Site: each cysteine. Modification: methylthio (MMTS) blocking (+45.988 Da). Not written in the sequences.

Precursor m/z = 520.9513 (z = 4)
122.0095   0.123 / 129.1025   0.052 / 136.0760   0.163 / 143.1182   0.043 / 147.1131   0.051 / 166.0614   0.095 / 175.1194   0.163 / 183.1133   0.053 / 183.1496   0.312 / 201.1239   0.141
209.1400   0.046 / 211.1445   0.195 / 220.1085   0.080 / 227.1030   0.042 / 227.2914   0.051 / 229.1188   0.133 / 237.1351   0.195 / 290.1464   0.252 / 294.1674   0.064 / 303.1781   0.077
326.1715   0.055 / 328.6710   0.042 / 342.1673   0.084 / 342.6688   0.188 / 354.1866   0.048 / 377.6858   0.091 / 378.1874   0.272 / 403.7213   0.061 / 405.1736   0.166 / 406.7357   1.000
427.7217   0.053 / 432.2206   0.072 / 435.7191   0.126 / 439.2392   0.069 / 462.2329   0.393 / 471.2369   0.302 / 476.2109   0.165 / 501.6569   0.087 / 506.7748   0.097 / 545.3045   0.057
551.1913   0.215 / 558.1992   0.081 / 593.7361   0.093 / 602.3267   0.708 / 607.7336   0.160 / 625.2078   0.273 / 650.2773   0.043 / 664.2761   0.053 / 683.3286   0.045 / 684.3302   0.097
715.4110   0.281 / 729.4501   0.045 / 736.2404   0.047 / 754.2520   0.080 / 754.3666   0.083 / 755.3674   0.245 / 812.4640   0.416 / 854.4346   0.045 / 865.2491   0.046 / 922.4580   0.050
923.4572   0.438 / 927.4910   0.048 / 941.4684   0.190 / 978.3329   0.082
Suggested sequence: VHKECCHGDLLECADDR
How sure: 99%
Modifications: only the fixed ones | Chemical formula: C80H129N25O28S6 | Theoretical neutral mass: 2079.7763 Da | Intensity explained: 19% | Bond coverage: 9 of 16 | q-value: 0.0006 | Source protein: Albumin (ALB, P02769) | Position in protein: 264-280 | Protein's organism: Bos taurus | Observed mass: 2079.776 Da
Fragment ions: 175.12 = y1 +R; 290.15 = y2 +D; 405.17 = y3 +D; 476.21 = y4 +A; 625.21 = y5 +C; 754.25 = y6 +E; 237.14 = b2 +VH; 551.19 = b9 2+; 607.73 = b10 2+ +L; 664.28 = b11 2+ +L; 736.24 = y6-H2O; 209.14 = a2

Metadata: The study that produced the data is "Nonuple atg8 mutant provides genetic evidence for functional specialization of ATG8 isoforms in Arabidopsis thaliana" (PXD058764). Sampled organism(s): Arabidopsis thaliana. The sample: strain: Col-0; material: seedlings, 7-day-old; extract: streptavidin pull-down of biotinylated proteins, on-bead trypsin digest. The sample was digested using trypsin. Mass spectrometer: Orbitrap Exploris 480. Fragmentation method: HCD.